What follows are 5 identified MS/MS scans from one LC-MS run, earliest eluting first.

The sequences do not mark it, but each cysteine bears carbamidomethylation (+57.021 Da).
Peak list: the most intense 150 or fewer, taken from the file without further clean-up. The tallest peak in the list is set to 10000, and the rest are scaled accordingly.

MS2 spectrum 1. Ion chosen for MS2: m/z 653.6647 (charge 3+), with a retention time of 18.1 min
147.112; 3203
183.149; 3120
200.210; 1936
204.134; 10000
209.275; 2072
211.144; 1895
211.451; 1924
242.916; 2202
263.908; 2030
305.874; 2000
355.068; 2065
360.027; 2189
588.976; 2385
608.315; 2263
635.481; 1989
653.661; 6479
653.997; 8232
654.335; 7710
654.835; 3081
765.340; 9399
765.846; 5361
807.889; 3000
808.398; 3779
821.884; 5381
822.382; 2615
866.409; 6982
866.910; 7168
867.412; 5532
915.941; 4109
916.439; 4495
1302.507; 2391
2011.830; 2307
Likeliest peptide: KVNSEGEVRDEDGNLIGK 0.90
Precursor error: +0.9 ppm | Matched intensity: 70% | Precursor neutral mass: 1957.972 Da
Ion assignments: {"147.11": "y1", "204.13": "y2", "211.14": "b2-NH3", "608.32": "y11 2+", "653.66": "precursor 3+", "654.00": "precursor 3+ M+1", "654.34": "precursor 3+ M+2", "765.34": "b14 2+", "765.85": "b14 2+ M+1", "821.88": "b15 2+", "822.38": "b15 2+ M+1", "866.41": "y16 2+", "866.91": "y16 2+ M+1", "867.41": "y16 2+ M+2", "915.94": "y17 2+", "916.44": "y17 2+ M+1"}

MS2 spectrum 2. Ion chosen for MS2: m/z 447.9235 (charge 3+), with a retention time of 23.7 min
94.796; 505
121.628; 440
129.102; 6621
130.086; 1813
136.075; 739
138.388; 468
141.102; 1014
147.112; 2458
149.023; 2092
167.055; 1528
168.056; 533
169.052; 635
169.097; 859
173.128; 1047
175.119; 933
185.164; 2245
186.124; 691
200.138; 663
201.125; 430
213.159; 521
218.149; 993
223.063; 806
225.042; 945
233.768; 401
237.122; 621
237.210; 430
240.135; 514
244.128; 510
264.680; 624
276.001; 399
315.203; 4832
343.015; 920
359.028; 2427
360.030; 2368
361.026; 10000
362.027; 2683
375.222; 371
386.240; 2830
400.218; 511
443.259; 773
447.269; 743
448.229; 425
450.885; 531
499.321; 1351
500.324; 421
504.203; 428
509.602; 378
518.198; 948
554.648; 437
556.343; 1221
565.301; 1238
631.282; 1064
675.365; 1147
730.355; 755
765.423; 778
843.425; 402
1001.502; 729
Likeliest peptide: VIKDCGGLIAPAK 0.99
Precursor error: +0.0 ppm | Matched intensity: 39% | Precursor neutral mass: 1340.749 Da
Ion assignments: {"129.10": "y1-H2O", "130.09": "y1-NH3", "147.11": "y1", "185.16": "a2", "200.14": "y2-H2O", "201.13": "y2-NH3", "213.16": "b2", "218.15": "y2", "240.14": "APA internal", "315.20": "y3", "386.24": "y4", "499.32": "y5", "500.32": "y5 M+1", "565.30": "y11 2+", "730.36": "b7", "843.43": "b8", "1001.50": "y10"}
Looks chimeric with: SLKNILGDKVEK/3 at m/z 448.60, with y3 375.22, b4 443.26, b5 556.34, y6 675.37

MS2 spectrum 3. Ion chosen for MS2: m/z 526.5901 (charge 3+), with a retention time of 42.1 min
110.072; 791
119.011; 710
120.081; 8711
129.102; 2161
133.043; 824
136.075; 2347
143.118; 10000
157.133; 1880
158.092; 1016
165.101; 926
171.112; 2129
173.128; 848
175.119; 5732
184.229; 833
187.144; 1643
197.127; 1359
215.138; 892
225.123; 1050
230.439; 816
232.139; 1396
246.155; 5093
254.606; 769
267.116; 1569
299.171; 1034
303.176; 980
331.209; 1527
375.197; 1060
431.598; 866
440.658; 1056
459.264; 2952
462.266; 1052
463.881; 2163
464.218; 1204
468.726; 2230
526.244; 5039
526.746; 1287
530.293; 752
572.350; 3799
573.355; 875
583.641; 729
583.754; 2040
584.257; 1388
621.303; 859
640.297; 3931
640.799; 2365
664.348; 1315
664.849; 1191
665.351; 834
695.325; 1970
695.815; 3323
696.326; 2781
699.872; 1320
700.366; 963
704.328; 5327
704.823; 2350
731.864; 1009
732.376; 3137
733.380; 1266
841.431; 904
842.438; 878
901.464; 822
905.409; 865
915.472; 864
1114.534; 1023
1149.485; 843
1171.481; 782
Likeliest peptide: GLQIDDREFEEAR 0.99
Precursor error: +0.2 ppm | Matched intensity: 46% | Precursor neutral mass: 1576.748 Da
Ion assignments: {"120.08": "F immonium", "143.12": "a2", "158.09": "y1-NH3", "171.11": "b2", "175.12": "y1", "246.16": "y2", "299.17": "b3", "375.20": "y3", "468.73": "y7 2+", "583.75": "y9 2+", "584.26": "y9 2+ M+1", "640.30": "y10 2+", "640.80": "y10 2+ M+1", "695.33": "y11-H2O 2+", "695.82": "y11-NH3 2+", "704.33": "y11 2+", "1149.49": "y9-NH3"}

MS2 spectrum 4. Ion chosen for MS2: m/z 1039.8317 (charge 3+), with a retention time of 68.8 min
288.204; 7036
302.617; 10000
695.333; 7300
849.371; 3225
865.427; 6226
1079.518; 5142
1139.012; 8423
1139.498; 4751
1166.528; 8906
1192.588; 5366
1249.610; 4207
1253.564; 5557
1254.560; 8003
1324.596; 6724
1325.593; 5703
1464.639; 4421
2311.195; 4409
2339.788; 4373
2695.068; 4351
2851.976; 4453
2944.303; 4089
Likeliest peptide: ATDEVIQHGGALGLGVAGM(ox)ASGDEGLYEDLR 0.90
Precursor error: +0.4 ppm | Matched intensity: 57% | Precursor neutral mass: 3116.473 Da
Ion assignments: {"288.20": "y2", "695.33": "y5", "865.43": "y7", "1079.52": "b11", "1166.53": "y10", "1192.59": "b12", "1249.61": "b13", "1253.56": "y11", "1254.56": "y11 M+1", "1324.60": "y12", "1325.59": "y12 M+1"}

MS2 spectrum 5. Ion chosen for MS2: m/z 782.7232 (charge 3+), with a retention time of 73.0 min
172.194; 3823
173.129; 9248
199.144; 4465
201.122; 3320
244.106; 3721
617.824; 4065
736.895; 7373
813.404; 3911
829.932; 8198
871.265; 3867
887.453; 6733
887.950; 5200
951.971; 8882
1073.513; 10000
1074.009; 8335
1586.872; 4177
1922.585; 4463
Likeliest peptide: SIGWEDWSVANEGEAVLATRR 0.90
Precursor error: +3.3 ppm | Matched intensity: 71% | Precursor neutral mass: 2345.148 Da
Ion assignments: {"173.13": "a2", "201.12": "b2", "244.11": "GW internal", "736.90": "y14 2+", "829.93": "y15 2+", "887.45": "y16 2+", "887.95": "y16 2+ M+1", "951.97": "y17 2+", "1073.51": "y19 2+", "1074.01": "y19 2+ M+1"}

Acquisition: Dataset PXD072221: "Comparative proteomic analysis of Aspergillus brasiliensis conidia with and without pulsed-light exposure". Taxon: Aspergillus brasiliensis CBS 101740. Conditions of this sample: strain: CBS 101740; material: conidia; treatment: untreated control; dose: 0 J/cm2. Protease used: trypsin. The measurements were made on Q Exactive HF.